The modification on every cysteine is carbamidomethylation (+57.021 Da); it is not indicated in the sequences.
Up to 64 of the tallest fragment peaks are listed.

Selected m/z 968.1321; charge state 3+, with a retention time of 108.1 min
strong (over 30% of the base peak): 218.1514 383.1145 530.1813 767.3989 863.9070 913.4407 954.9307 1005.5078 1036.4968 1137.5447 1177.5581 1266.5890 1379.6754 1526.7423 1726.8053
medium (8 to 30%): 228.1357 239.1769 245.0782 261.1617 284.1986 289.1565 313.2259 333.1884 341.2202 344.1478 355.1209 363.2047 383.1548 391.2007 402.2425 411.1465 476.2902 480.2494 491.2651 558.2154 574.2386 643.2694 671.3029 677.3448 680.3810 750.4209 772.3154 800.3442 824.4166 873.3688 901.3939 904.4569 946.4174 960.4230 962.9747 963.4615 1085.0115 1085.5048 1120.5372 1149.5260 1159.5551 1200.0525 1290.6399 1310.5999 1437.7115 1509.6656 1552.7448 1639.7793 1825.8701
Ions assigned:
| m/z | ion |
|---|---|
| 218.1514 | y_2 +AK |
| 480.2494 | y_4 +FD |
| 767.3989 | y_7 +SSI |
| 904.4569 | y_8 +H |
| 1005.5078 | y_9 +T |
| 1120.5372 | y_10 +D |
| 1177.5581 | y_11 +G |
| 1290.6399 | y_12 +I |
| 1437.7115 | y_13 +F |
| 1552.7448 | y_14 +D |
| 1639.7793 | y_15 +S |
| 1726.8053 | y_16 +S |
| 863.9070 | y_16^2+ |
| 1825.8701 | y_17 +V |
| 913.4407 | y_17^2+ |
| 962.9747 | y_18^2+ +V |
| 1085.0115 | y_20^2+ +DE |
| 1149.5260 | y_21^2+ +E |
| 1200.0525 | y_22^2+ +T |
| 284.1986 | b_3 +GIL |
| 341.2202 | b_4 +G |
| 1159.5551 | y_11-H2O |
| 313.2259 | a_4 |
| 344.1478 | internal-DEV |
| 1085.5048 | y_20^2+ iso1 |
Peptide: GILGYTEDEVVSSDFIGDTHSSIFDAK - 0.99
PTMs: none | Formula: C128H192N30O47 | Error: +6.5 ppm | Matched intensity: 40% | Cleavages seen: 19 of 26 | From protein: Glyceraldehyde-3-phosphate dehydrogenase (8053012, B7PKP9) | Location: 270-296 | Organism: Ixodes scapularis | Neutral mass: 2901.374 Da | Residues the ladder does not order: G1-L3, D8-E9, S21-I23, F24-D25, A26-K27

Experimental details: Species in the dataset: Ixodes scapularis and Oryctolagus cuniculus. The study identifies proteins forming the inner core layer of Ixodes scapularis attachment cement, aiming to find targets whose disruption would prevent tick feeding. Cement was isolated by laser-capture microdissection from cryosections of rabbit skin biopsies at sites where adult female ticks had been attached for 6 h or 24 h, and proteins were identified by LC-MS/MS, with unfed tick mouthparts used for comparison. Experimental condition: extract: urea protein extract, trypsin digest. The sample was digested using trypsin. Which instrument? Q Exactive HF.